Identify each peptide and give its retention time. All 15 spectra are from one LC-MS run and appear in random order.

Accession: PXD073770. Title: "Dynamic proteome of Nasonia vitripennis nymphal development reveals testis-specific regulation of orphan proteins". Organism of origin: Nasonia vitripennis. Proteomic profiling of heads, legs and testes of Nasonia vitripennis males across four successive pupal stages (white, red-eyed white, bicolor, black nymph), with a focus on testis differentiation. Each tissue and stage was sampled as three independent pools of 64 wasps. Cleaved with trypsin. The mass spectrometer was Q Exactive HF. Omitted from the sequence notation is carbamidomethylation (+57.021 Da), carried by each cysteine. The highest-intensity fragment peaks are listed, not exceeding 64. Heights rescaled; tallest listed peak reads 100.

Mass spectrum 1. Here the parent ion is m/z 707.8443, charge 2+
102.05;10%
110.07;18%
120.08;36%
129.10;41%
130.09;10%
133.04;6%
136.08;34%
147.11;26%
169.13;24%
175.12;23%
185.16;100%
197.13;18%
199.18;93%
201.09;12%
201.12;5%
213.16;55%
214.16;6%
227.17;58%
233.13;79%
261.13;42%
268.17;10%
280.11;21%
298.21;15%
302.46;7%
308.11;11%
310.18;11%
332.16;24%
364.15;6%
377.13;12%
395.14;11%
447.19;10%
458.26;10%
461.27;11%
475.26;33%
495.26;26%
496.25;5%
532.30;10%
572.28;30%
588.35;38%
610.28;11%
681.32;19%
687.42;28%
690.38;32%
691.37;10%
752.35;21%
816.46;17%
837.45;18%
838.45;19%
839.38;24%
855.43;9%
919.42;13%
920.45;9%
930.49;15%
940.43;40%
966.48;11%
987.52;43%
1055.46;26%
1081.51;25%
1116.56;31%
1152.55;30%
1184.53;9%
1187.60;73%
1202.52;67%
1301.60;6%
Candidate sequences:
* IVFDTSAADGQYK: 99%
Peak labels: 147.11 y1 | 310.18 y2 | 495.26 y4 | 610.28 y5 | 681.32 y6 | 752.35 y7 | 839.38 y8 | 940.43 y9 | 1055.46 y10 | 1202.52 y11 | 1301.60 y12 | 213.16 b2 | 129.10 y1-H2O | 130.09 y1-NH3 | 1184.53 y11-H2O | 185.16 a2 | 364.15 internal FDT | 120.08 Imm-F | 136.08 Imm-Y
Likely co-fragmented peptide: LIAEGNEVISNVR/2 at m/z 707.39, with 175.12 y1 | 227.17 b2 | 298.21 b3 | 475.26 y4 | 588.35 y5 | 687.42 y6 | 816.46 y7 | 930.49 y8 | 987.52 y9 | 1116.56 y10 | 1187.60 y11
RT (min): 50.1

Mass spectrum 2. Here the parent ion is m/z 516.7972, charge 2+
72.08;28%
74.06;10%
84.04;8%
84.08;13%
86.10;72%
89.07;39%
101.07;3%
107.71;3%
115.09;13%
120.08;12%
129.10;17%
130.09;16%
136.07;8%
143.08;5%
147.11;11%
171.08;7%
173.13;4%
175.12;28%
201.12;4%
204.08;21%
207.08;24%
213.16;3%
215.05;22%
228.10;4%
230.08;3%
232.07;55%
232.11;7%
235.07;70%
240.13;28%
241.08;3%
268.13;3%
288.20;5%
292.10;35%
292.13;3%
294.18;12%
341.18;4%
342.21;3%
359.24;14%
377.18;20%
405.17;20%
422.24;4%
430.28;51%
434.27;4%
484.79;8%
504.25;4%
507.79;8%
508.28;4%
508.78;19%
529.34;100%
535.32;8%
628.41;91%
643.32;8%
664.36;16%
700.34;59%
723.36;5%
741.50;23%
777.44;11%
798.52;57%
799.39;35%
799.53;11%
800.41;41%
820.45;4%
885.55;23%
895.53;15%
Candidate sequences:
* M[Oxidation]SGLVVAALR: 99%
Peak labels: 175.12 y1 | 288.20 y2 | 359.24 y3 | 430.28 y4 | 529.34 y5 | 628.41 y6 | 741.50 y7 | 798.52 y8 | 885.55 y9 | 235.07 b2 | 292.10 b3 | 504.25 b5 | 342.21 y3-NH3 | 434.27 y9-H2O^2+ | 171.08 b2-CH4SO | 228.10 b3-CH4SO | 341.18 b4-CH4SO | 207.08 a2 | 507.79 prec-H2O^2+ | 508.28 prec-NH3^2+ | 115.09 internal AA-CO | 143.08 internal AA | 213.16 internal LV | 72.08 Imm-V | 86.10 Imm-L/I
RT (min): 52.1

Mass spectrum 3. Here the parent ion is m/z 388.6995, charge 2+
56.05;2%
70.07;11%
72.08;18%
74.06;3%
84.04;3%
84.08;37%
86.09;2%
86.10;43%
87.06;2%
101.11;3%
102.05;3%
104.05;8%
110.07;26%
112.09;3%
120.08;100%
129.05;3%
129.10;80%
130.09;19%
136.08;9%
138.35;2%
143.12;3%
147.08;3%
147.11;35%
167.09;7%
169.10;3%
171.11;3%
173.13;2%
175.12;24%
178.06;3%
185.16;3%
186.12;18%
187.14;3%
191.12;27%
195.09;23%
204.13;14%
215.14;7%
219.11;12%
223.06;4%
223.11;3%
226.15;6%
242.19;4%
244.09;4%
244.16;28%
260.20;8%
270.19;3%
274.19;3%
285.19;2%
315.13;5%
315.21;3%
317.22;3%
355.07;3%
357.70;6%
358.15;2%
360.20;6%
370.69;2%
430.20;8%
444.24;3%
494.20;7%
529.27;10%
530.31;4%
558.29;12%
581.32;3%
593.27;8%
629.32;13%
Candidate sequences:
* FANEAPK: 99%
Peak labels: 147.11 y1 | 244.16 y2 | 315.21 y3 | 444.24 y4 | 558.29 y5 | 629.32 y6 | 219.11 b2 | 129.10 y1-H2O | 130.09 y1-NH3 | 226.15 y2-H2O | 191.12 a2 | 315.13 internal ANE | 70.07 Imm-P | 84.04 Imm-E-H2O | 84.08 Imm-K-NH3 | 87.06 Imm-N | 101.11 Imm-K | 102.05 Imm-E | 120.08 Imm-F
RT (min): 14.3

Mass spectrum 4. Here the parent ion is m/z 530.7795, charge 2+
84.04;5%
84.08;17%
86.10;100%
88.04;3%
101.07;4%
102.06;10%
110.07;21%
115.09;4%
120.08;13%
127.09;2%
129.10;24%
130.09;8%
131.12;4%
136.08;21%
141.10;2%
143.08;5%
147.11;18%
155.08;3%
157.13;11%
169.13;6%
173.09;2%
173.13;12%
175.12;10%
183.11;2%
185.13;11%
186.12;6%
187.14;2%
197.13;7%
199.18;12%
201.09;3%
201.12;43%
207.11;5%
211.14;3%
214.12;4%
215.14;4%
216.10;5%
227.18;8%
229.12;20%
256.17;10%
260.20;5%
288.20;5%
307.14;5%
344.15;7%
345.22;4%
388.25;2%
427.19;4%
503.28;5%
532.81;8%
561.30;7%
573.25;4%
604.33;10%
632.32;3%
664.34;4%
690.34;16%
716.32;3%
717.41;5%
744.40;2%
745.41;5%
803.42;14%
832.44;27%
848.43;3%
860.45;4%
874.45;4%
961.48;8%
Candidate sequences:
* VEDLTNELK: 99%
Peak labels: 147.11 y1 | 260.20 y2 | 503.28 y4 | 604.33 y5 | 717.41 y6 | 832.44 y7 | 961.48 y8 | 229.12 b2 | 344.15 b3 | 129.10 y1-H2O | 130.09 y1-NH3 | 201.12 a2 | 187.14 internal LT-CO | 197.13 internal LT-H2O | 215.14 internal LT | 216.10 internal TN | 84.04 Imm-E-H2O | 84.08 Imm-K-NH3 | 86.10 Imm-L/I | 88.04 Imm-D | 102.06 Imm-E
RT (min): 42.4

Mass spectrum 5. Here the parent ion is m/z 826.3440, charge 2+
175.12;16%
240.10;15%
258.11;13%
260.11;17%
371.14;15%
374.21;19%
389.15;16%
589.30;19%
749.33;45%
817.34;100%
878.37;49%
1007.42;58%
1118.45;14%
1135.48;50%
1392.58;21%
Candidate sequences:
* QMEQQEECSQAQR: 99%
Peak labels: 175.12 y1 | 374.21 y3 | 589.30 y5 | 749.33 y6 | 878.37 y7 | 1007.42 y8 | 1135.48 y9 | 1392.58 y11 | 260.11 b2 | 389.15 b3 | 1118.45 y9-NH3 | 371.14 b3-H2O | 817.34 prec-H2O^2+ | 240.10 internal EQ-H2O | 258.11 internal EQ
RT (min): 13.2

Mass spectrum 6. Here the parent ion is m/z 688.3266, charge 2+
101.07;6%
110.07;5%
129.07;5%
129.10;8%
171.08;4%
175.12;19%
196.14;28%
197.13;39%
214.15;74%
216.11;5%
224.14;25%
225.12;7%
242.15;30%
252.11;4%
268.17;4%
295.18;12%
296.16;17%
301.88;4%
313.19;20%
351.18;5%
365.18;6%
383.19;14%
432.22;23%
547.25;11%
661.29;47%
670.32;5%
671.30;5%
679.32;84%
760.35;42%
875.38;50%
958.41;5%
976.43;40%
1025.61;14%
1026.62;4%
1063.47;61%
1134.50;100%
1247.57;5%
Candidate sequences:
* QLASTDVNDQER: 99%
Peak labels: 175.12 y1 | 432.22 y3 | 547.25 y4 | 661.29 y5 | 760.35 y6 | 875.38 y7 | 976.43 y8 | 1063.47 y9 | 1134.50 y10 | 1247.57 y11 | 242.15 b2 | 313.19 b3 | 958.41 y8-H2O | 224.14 b2-H2O | 225.12 b2-NH3 | 295.18 b3-H2O | 296.16 b3-NH3 | 383.19 b4-NH3 | 101.07 a1 | 214.15 a2 | 679.32 prec-H2O^2+
RT (min): 22.5

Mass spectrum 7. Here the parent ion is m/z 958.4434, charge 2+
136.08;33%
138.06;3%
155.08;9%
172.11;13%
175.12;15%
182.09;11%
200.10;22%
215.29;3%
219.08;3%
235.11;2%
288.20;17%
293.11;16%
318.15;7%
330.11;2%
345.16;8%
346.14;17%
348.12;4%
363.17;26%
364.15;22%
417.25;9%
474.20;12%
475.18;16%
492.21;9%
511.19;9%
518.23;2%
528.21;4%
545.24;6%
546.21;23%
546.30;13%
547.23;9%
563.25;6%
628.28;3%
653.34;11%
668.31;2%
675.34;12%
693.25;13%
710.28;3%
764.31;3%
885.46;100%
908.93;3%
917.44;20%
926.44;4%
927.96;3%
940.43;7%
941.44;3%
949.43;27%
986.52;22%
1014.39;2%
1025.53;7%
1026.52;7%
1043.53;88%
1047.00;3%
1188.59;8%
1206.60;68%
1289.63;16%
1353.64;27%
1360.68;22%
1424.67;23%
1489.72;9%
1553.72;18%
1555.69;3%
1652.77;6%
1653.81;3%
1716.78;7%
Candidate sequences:
* QAYEAM[Oxidation]YGTPLEEELR: 99%
Peak labels: 175.12 y1 | 288.20 y2 | 417.25 y3 | 675.34 y5 | 885.46 y7 | 986.52 y8 | 1043.53 y9 | 1206.60 y10 | 1353.64 y11 | 1424.67 y12 | 1553.72 y13 | 1716.78 y14 | 200.10 b2 | 363.17 b3 | 492.21 b4 | 563.25 b5 | 710.28 b6 | 1025.53 y9-H2O | 1026.52 y9-NH3 | 1188.59 y10-H2O | 1289.63 y11-CH4SO | 668.31 y11-H2O^2+ | 1360.68 y12-CH4SO | 1489.72 y13-CH4SO | 1652.77 y14-CH4SO | 182.09 b2-H2O | 345.16 b3-H2O | 346.14 b3-NH3 | 474.20 b4-H2O | 475.18 b4-NH3 | 545.24 b5-H2O | 693.25 b6-NH3 | 1014.39 b9-NH3 | 172.11 a2 | 926.44 prec-CH4SO^2+ | 949.43 prec-H2O^2+ | 219.08 internal AM[Oxidation] | 235.11 internal AY | 293.11 internal YE | 330.11 internal EAM[Oxidation]-H2O | 348.12 internal EAM[Oxidation] | 364.15 internal AYE | 511.19 internal YEAM[Oxidation] | 136.08 Imm-Y
RT (min): 63.9

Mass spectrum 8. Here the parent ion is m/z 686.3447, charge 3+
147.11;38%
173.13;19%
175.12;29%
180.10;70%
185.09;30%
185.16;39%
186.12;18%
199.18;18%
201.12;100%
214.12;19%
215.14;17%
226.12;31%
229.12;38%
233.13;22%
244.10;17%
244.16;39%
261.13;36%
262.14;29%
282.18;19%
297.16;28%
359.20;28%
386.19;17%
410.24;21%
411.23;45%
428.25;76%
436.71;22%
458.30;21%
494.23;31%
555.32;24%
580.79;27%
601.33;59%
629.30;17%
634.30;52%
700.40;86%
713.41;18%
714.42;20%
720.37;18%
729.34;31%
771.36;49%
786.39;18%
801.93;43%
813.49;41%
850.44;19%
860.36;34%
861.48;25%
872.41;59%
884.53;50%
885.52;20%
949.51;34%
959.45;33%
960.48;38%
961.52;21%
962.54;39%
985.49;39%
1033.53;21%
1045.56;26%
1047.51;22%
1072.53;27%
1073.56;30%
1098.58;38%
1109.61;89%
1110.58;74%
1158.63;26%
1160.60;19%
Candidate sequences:
* DLEKDQMVLLTHGDSIDK: 99%
Peak labels: 147.11 y1 | 262.14 y2 | 634.30 y6 | 771.36 y7 | 386.19 y7^2+ | 872.41 y8 | 436.71 y8^2+ | 985.49 y9 | 1098.58 y10 | 786.39 y14^2+ | 850.44 y15^2+ | 229.12 b2 | 729.34 b6 | 959.45 b8 | 1072.53 b9 | 201.12 a2
Likely co-fragmented peptide: VDLKPPNNAPQAIVIEPSR/3 at m/z 686.72, with 175.12 y1 | 359.20 y3 | 601.33 y5 | 700.40 y6 | 949.51 b9
RT (min): 56.8

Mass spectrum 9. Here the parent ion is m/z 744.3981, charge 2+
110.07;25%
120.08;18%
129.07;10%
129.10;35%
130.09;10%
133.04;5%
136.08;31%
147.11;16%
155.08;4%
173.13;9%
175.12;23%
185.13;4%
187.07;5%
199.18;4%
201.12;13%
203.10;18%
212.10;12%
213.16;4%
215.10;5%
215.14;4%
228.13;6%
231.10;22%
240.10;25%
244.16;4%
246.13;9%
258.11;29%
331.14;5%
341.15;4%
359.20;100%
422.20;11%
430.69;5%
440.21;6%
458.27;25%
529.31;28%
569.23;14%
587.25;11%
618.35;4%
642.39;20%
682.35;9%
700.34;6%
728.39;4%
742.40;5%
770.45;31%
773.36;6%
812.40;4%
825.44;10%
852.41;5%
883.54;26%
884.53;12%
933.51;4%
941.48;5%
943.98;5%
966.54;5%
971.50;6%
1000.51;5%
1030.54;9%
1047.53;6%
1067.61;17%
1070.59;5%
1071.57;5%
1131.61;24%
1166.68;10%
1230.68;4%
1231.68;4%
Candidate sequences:
* EQVTM[Oxidation]LQIAVPSR: 99%
Peak labels: 175.12 y1 | 359.20 y3 | 458.27 y4 | 529.31 y5 | 642.39 y6 | 770.45 y7 | 883.54 y8 | 1131.61 y10 | 1230.68 y11 | 258.11 b2 | 1030.54 b9 | 1166.68 y11-CH4SO | 240.10 b2-H2O | 440.21 b4-H2O | 587.25 b5-H2O | 700.34 b6-H2O | 941.48 b8-H2O | 173.13 internal VT-CO | 185.13 internal IA | 201.12 internal VT | 228.13 internal QV | 1231.68 y11 M+1
RT (min): 58.9

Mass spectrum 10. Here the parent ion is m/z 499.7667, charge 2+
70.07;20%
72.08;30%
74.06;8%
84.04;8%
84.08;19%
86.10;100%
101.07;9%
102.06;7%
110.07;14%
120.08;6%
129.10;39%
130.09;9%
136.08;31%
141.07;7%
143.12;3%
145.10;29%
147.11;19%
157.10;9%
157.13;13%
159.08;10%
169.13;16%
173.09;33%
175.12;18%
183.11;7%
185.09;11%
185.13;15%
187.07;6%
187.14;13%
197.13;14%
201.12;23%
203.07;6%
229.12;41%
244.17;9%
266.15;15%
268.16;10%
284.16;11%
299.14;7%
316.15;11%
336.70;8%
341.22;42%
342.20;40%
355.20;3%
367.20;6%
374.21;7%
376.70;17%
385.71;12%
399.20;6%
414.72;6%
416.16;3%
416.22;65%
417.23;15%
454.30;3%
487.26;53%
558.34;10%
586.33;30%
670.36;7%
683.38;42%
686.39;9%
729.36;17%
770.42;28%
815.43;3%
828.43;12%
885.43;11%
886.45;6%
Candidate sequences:
* IDSPVAPGSR: 99%
Peak labels: 175.12 y1 | 416.22 y4 | 487.26 y5 | 586.33 y6 | 683.38 y7 | 342.20 y7^2+ | 770.42 y8 | 385.71 y8^2+ | 229.12 b2 | 316.15 b3 | 399.20 y4-NH3 | 376.70 y8-H2O^2+ | 201.12 a2 | 157.10 internal SP-CO | 169.13 internal PV-CO | 185.09 internal SP | 197.13 internal PV | 203.07 internal DS | 266.15 internal SPV-H2O | 268.16 internal PVA | 284.16 internal SPV | 355.20 internal SPVA | 70.07 Imm-P | 72.08 Imm-V | 86.10 Imm-L/I
Likely co-fragmented peptide: TAVCDIPPK/2 at m/z 500.76, with 147.11 y1 | 173.09 b2 | 244.17 y2 | 341.22 y3 | 454.30 y4 | 729.36 y6 | 828.43 y7
RT (min): 27.2

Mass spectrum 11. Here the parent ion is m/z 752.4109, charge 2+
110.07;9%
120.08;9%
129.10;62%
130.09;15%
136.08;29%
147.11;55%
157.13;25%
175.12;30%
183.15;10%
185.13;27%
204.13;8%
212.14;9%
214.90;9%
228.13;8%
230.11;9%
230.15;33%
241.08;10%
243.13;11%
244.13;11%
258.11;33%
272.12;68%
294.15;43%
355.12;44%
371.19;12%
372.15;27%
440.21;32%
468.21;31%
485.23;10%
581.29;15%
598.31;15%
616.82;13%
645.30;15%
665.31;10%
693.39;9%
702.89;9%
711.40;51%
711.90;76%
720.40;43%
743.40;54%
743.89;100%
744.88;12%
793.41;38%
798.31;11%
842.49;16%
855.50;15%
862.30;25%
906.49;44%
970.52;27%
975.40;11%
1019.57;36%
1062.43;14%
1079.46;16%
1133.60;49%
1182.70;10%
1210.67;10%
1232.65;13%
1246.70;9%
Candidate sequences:
* QENLLLKEEIM[Oxidation]K: 99%
Peak labels: 147.11 y1 | 294.15 y2 | 665.31 y5 | 793.41 y6 | 906.49 y7 | 1019.57 y8 | 1246.70 y10 | 258.11 b2 | 372.15 b3 | 485.23 b4 | 598.31 b5 | 711.40 b6 | 1210.67 b10 | 129.10 y1-H2O | 130.09 y1-NH3 | 230.15 y2-CH4SO | 842.49 y7-CH4SO | 1182.70 y10-CH4SO | 241.08 b2-NH3 | 355.12 b3-NH3 | 468.21 b4-NH3 | 581.29 b5-NH3 | 693.39 b6-H2O | 230.11 a2 | 720.40 prec-CH4SO^2+ | 743.40 prec-H2O^2+ | 743.89 prec-NH3^2+ | 228.13 internal NL | 243.13 internal EI
RT (min): 43.1

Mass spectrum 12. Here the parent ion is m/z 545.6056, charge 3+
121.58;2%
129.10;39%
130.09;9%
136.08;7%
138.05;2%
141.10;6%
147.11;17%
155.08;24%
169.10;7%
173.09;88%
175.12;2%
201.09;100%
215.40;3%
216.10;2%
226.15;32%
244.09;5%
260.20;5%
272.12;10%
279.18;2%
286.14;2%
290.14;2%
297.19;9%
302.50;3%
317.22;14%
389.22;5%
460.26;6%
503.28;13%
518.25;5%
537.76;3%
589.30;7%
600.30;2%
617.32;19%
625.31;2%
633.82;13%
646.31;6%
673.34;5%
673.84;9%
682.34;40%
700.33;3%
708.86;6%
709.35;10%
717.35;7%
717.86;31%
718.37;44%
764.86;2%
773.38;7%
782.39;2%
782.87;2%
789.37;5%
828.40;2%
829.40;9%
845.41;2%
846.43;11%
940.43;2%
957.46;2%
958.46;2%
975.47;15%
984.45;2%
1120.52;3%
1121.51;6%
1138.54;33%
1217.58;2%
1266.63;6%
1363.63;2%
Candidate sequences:
* AEAPKYEQTNGEGLK: 99%
Peak labels: 147.11 y1 | 260.20 y2 | 317.22 y3 | 503.28 y5 | 617.32 y6 | 718.37 y7 | 846.43 y8 | 975.47 y9 | 1138.54 y10 | 1266.63 y11 | 633.82 y11^2+ | 682.34 y12^2+ | 717.86 y13^2+ | 782.39 y14^2+ | 201.09 b2 | 272.12 b3 | 789.37 b7 | 129.10 y1-H2O | 130.09 y1-NH3 | 600.30 y6-NH3 | 829.40 y8-NH3 | 957.46 y9-H2O | 1120.52 y10-H2O | 1121.51 y10-NH3 | 625.31 y11-NH3^2+ | 673.34 y12-H2O^2+ | 673.84 y12-NH3^2+ | 708.86 y13-H2O^2+ | 709.35 y13-NH3^2+ | 773.38 y14-H2O^2+ | 173.09 a2 | 141.10 internal AP-CO | 169.10 internal AP | 216.10 internal TN | 226.15 internal PK | 244.09 internal GEG | 297.19 internal APK | 389.22 internal PKY | 460.26 internal APKY | 646.31 internal PKYEQ | 136.08 Imm-Y | 958.46 y9-H2O M+1
RT (min): 21.9

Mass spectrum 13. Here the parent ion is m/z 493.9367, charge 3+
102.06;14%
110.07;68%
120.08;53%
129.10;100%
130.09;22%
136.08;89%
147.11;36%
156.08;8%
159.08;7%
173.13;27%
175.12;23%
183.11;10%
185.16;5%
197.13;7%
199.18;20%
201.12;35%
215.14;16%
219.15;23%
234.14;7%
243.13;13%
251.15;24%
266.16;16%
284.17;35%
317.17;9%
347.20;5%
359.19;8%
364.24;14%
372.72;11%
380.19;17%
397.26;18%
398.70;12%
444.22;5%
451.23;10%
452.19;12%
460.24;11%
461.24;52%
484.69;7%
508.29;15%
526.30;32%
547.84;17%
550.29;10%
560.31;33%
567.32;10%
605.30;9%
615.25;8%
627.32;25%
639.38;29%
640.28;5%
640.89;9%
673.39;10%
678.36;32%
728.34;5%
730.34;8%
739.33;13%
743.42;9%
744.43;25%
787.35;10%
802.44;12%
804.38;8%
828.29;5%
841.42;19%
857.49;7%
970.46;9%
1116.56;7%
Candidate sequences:
* ILHGEQYLEIHK: 99%
Peak labels: 147.11 y1 | 284.17 y2 | 397.26 y3 | 526.30 y4 | 639.38 y5 | 802.44 y6 | 1116.56 y9 | 627.32 y10^2+ | 364.24 b3 | 550.29 b5 | 678.36 b6 | 841.42 b7 | 129.10 y1-H2O | 130.09 y1-NH3 | 266.16 y2-H2O | 508.29 y4-H2O | 199.18 a2 | 380.19 internal EIH | 452.19 internal HGEQ | 102.06 Imm-E | 110.07 Imm-H | 136.08 Imm-Y
RT (min): 36.1

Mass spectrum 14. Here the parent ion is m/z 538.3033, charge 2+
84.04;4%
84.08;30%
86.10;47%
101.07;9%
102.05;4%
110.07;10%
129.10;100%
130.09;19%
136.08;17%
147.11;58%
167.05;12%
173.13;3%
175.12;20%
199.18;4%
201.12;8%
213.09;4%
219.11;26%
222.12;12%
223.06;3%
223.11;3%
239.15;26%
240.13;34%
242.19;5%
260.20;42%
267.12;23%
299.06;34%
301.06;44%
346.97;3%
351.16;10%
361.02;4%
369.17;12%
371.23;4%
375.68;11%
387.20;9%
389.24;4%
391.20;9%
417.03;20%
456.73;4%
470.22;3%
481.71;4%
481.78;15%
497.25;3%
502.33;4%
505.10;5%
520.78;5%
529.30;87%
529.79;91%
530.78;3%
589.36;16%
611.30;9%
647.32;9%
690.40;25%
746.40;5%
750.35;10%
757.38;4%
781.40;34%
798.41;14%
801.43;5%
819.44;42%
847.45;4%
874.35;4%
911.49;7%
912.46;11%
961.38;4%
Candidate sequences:
* QKETSLELK: 99%
Peak labels: 147.11 y1 | 260.20 y2 | 389.24 y3 | 502.33 y4 | 589.36 y5 | 690.40 y6 | 819.44 y7 | 129.10 y1-H2O | 130.09 y1-NH3 | 242.19 y2-H2O | 371.23 y3-H2O | 801.43 y7-H2O | 239.15 b2-H2O | 240.13 b2-NH3 | 369.17 b3-NH3 | 470.22 b4-NH3 | 798.41 b7-H2O | 911.49 b8-H2O | 912.46 b8-NH3 | 456.73 b8-NH3^2+ | 101.07 a1 | 529.30 prec-H2O^2+ | 529.79 prec-NH3^2+ | 173.13 internal SL-CO | 201.12 internal SL | 84.04 Imm-E-H2O | 84.08 Imm-K-NH3 | 86.10 Imm-L/I | 102.05 Imm-E
RT (min): 18.9

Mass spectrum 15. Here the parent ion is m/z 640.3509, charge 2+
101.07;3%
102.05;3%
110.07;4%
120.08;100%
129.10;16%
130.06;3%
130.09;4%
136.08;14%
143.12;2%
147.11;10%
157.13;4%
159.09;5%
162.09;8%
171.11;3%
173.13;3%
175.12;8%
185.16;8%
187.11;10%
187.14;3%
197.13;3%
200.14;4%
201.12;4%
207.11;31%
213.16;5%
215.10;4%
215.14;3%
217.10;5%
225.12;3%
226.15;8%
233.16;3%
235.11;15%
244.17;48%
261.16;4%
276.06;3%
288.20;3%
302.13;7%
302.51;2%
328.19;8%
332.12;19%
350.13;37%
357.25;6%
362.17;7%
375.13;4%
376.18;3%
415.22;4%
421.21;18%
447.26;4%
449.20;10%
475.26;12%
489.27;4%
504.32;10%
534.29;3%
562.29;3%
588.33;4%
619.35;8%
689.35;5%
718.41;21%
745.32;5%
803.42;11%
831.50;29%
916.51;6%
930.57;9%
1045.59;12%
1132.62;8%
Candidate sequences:
* FSDVIVDFLPK: 99%
Peak labels: 147.11 y1 | 244.17 y2 | 357.25 y3 | 504.32 y4 | 619.35 y5 | 718.41 y6 | 831.50 y7 | 930.57 y8 | 1045.59 y9 | 1132.62 y10 | 235.11 b2 | 350.13 b3 | 449.20 b4 | 562.29 b5 | 129.10 y1-H2O | 130.09 y1-NH3 | 226.15 y2-H2O | 217.10 b2-H2O | 332.12 b3-H2O | 207.11 a2 | 421.21 a4 | 534.29 a5 | 185.16 internal VI-CO | 187.11 internal DV-CO | 213.16 internal VI | 215.10 internal DV | 233.16 internal FL-CO | 261.16 internal FL | 302.13 internal SDV | 328.19 internal DVI | 362.17 internal VDF | 376.18 internal DFL | 415.22 internal SDVI | 475.26 internal IVDF | 120.08 Imm-F
Likely co-fragmented peptide: CDVIEQIM[Oxidation]IGEDTILR/3 at m/z 640.99, with 175.12 y1 | 276.06 b2 | 288.20 y2 | 375.13 b3 | 745.32 b6 | 803.42 y7 | 916.51 y8
RT (min): 84.1